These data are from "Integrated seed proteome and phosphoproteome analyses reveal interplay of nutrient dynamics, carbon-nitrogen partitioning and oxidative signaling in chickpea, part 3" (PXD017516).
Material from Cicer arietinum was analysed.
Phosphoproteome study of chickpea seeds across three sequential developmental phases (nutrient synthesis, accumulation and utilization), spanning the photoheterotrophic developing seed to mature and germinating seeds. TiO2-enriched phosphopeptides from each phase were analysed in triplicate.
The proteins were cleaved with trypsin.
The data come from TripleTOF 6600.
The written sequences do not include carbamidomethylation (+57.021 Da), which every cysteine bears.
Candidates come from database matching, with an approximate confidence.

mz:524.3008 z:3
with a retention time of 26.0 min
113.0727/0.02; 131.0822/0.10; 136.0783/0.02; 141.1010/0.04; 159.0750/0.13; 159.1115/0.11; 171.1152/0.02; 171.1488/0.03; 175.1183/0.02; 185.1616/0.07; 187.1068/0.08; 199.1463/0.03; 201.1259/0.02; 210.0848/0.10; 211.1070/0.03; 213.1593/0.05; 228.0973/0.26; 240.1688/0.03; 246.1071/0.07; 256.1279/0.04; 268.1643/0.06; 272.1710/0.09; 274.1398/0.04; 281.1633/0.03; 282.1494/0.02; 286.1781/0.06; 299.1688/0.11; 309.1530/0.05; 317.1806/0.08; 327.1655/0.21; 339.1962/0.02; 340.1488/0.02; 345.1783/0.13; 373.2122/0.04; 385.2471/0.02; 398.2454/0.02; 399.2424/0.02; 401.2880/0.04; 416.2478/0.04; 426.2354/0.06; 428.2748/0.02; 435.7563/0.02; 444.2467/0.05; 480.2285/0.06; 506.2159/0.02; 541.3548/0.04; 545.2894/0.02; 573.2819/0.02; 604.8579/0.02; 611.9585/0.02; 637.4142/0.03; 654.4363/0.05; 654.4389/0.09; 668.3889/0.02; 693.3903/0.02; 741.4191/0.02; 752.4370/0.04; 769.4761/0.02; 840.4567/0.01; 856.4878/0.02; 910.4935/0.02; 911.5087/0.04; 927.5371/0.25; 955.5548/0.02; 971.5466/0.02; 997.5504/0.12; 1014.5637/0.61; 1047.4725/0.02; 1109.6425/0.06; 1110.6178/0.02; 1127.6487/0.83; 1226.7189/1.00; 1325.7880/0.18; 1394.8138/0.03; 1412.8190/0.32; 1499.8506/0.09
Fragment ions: 175.1183 [y1+ +R], 272.1710 [y2+ +P], 428.2748 [y3+ +R], 541.3548 [y4+ +I], 654.4389 [y5+ +I], 769.4761 [y6+ +D], 435.7563 [y7++ +T], 927.5371 [y8+ +G], 1014.5637 [y9+ +S], 1127.6487 [y10+ +I], 1226.7189 [y11+ +V], 1325.7880 [y12+ +V], 1412.8190 [y13+ +S], 1499.8506 [y14+ +S], 159.0750 [b2+ +AS], 246.1071 [b3+ +S], 345.1783 [b4+ +V], 444.2467 [b5+ +V], 637.4142 [y5-NH3+], 752.4370 [y6-NH3+], 997.5504 [y9-NH3+], 1109.6425 [y10-H2O+], 1110.6178 [y10-NH3+], 604.8579 [y11-H2O++], 1394.8138 [y13-H2O+], 741.4191 [y14-H2O++], 228.0973 [b3-H2O+], 327.1655 [b4-H2O+], 426.2354 [b5-H2O+], 131.0822 [a2+], 317.1806 [a4+], 416.2478 [a5+], 159.1115 [internal SV-CO], 187.1068 [internal SV], 213.1593 [internal VI], 256.1279 [internal SSV-H2O], 268.1643 [internal SVV-H2O], 274.1398 [internal SSV], 286.1781 [internal SVV]
Rank 1: ASSVVISGTDIIRPR, almost certain
Theoretical neutral mass: 1569.8839 Da
Precursor error: -2.1 ppm
Explained intensity: 82%
Bonds covered: 14 of 14
Organism: Cicer arietinum
Neutral mass: 1569.881 Da
Stretches of unproven order: none